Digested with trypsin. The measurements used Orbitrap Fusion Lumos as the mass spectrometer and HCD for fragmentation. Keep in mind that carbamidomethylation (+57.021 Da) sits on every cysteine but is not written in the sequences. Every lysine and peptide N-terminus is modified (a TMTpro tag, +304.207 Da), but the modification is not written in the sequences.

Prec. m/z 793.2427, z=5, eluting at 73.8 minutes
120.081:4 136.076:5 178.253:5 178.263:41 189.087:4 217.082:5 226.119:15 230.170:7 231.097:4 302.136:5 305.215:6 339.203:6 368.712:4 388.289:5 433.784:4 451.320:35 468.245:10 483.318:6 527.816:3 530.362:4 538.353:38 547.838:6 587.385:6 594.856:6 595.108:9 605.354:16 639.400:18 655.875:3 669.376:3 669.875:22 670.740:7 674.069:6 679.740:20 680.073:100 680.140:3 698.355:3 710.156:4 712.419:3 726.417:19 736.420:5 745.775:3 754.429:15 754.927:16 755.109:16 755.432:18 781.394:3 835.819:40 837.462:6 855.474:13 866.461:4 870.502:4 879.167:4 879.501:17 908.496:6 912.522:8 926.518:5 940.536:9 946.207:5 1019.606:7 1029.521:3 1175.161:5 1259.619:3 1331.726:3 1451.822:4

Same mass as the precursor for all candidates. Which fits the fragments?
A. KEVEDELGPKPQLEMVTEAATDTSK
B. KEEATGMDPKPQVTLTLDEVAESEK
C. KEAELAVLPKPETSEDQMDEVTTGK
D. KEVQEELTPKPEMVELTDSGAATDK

Answer: A
Number of matched b and y ions: 22 for A, 2 for B, 2 for C and 3 for D.

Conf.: confident
Interpreted peaks: b10 3+ at 680.07 | b14 3+ at 835.82 | y2 at 538.35 | y1 at 451.32 | b6 2+ at 669.88 | b7 2+ at 726.42 | y3 at 639.40 | b8 2+ iso1 at 755.43 | b15 3+ at 879.50 | b8 2+ at 754.93 | b12 3+ at 755.11 | b5 2+ at 605.35 | y4 at 754.43 | int(PQ) at 226.12 | y5 at 855.47 | int(PQLE) at 468.25 | b16 3+ at 912.52 | b10 2+ at 1019.61 | int(GPK) at 587.39 | int(PQL) at 339.20 | y5-H2O at 837.46 | b3 2+ at 483.32 | y6-H2O at 908.50 | b4 2+ at 547.84 | cleaved tag at 305.22 | int(TD) at 217.08 | y6 at 926.52 | y4-H2O at 736.42 | b17 3+ at 946.21 | int(TEA) at 302.14 | b7 at 1451.82 | y4-H2O 2+ at 368.71 | int(PK) at 530.36 | int(TS) at 189.09 | int(TE) at 231.10 | b2 2+ at 433.78 | b11 3+ at 712.42 | int(PQLEMV) at 698.36